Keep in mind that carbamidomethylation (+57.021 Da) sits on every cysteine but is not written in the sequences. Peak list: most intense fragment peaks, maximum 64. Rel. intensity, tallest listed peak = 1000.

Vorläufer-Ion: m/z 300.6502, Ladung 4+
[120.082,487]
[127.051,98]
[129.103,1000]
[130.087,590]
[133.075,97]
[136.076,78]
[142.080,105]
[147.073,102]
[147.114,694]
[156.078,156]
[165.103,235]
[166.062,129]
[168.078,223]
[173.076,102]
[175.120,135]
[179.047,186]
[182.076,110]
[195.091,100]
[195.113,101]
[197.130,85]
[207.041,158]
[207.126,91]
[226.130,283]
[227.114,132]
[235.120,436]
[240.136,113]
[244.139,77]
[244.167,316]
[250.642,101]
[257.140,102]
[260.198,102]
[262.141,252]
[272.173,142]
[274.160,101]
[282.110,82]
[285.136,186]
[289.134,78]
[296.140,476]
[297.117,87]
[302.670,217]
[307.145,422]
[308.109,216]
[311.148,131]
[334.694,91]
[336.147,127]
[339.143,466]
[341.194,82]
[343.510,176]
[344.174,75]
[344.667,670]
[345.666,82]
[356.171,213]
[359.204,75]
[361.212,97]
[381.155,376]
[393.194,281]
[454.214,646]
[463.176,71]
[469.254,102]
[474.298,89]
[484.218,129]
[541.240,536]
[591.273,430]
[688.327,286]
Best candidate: NGSRPPHFCK
Confidence in the match: very strong
Mods: only the fixed ones | Chemical formula: C51H78N18O14S | Calculated mass: 1198.5666 Da | Mass error: +4.3 ppm | Backbone bonds with an ion: 7 of 9 | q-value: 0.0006 | Measured neutral mass: 1198.572 Da
Fragment matches: imm F at 120.082, y1-H2O at 129.103, y1-NH3 at 130.087, y1 at 147.114, y2-H2O at 289.134, y4++ at 296.140, y2 at 307.145, internal-SRP at 341.194, y8+++ at 343.510, y5++ at 344.667, y6++ at 393.194, y3 at 454.214, y4 at 591.273, y5 at 688.327

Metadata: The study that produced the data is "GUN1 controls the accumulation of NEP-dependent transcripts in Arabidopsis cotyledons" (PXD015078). Sample organism: Arabidopsis thaliana. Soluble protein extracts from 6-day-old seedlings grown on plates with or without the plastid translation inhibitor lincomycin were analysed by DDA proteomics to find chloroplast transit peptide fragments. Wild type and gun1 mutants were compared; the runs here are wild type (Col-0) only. The sample: strain: Col-0; genotype: wild type; material: seedlings (cotyledons); treatment: lincomycin; time: 6 days after sowing; extract: soluble protein fraction. Protein digestion was performed with trypsin. The mass spectrometer was Q Exactive.